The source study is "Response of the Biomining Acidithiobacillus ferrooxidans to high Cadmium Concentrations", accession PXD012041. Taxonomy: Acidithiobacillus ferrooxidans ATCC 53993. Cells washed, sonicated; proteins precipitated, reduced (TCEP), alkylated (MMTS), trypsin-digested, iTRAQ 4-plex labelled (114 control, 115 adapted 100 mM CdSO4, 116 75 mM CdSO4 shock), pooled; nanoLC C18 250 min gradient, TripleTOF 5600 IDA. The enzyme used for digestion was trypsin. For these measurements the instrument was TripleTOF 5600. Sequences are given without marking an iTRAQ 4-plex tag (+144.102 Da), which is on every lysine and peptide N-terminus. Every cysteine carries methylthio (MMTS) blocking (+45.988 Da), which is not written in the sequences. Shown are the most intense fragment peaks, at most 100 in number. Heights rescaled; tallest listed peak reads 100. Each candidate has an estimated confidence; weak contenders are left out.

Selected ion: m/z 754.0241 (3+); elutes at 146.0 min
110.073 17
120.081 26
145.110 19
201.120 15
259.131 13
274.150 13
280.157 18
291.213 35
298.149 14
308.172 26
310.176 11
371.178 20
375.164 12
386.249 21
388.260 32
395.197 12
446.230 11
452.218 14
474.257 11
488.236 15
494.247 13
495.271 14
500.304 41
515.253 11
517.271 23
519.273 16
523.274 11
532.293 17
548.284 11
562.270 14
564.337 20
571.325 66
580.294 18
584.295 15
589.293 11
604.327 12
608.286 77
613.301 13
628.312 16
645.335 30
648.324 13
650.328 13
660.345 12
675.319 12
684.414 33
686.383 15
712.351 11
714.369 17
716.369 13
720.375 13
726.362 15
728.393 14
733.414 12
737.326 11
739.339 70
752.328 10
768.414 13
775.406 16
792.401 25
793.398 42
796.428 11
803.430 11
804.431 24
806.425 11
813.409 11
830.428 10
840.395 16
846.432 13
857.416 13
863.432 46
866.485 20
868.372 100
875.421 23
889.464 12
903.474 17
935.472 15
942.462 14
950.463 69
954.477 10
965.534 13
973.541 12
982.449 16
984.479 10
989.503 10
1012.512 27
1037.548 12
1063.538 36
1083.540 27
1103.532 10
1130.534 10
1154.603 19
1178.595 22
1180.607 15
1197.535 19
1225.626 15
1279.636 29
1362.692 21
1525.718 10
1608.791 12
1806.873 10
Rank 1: YWNMEITDLSAFQENVR
Chance of being right: 0.99
Elemental formula: C98[13C]3H150N25[15N]O31S; Calculated monoisotopic mass: 2259.0752 Da; Error: -10.9 ppm; Share of listed intensity explained: 36%; Backbone bonds with an ion: 13 of 16; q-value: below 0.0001; Organism: Acidithiobacillus ferrooxidans; Precursor neutral mass: 2259.050 Da
Labelled peaks: 868.372: b5 | 608.286: b3 | 739.339: b4 | 950.463: y8 | 863.432: y7 | 1063.538: y9 | 645.335: y5 | 1279.636: y11 | 120.081: imm F | 308.172: b1 | 792.401: y6 | 875.421: y15-NH3(2+) | 517.271: y4 | 1178.595: y10 | 145.110: cleaved tag | 1197.535: b8 | 580.294: a3 | 628.312: y5-NH3 | 494.247: b2 | 523.274: y9-H2O(2+) | 1130.534: precursor(2+)